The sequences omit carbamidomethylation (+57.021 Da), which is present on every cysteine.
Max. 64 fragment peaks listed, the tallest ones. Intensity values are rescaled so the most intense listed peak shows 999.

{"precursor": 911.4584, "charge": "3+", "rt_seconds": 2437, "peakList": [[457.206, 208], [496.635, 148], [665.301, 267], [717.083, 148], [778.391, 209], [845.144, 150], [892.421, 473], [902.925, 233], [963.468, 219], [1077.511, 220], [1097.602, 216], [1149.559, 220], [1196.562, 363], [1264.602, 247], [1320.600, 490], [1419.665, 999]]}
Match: HAGDLGNINANADGVAETTIVDNQIPL, 0.90
Monoisotopic mass: 2731.3413 Da
Error: +4.4 ppm
Matched intensity: 64%
Bonds covered: 7 of 26
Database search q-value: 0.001
Taxon: Arabidopsis thaliana
Precursor neutral mass: 2731.353 Da
Order not fixed by the main ion series: H1-N7, A12-G14, A16-L27
Marked peaks: 457.21 is internal VDNQ, 665.30 is b7, 778.39 is b8, 892.42 is b9, 963.47 is b10, 1077.51 is b11, 1320.60 is b14, 1419.67 is b15

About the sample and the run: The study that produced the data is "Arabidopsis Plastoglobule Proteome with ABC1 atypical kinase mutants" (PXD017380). Sample organism: Arabidopsis thaliana. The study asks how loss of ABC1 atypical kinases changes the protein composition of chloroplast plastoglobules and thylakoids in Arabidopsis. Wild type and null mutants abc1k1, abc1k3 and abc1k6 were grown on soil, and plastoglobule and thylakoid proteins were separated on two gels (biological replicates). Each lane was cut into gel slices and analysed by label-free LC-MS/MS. The sample: strain: Col-0; time: 2.5 weeks growth; medium: soil, 16 hour photoperiod. The sample was digested using trypsin. These spectra were measured on Q Exactive.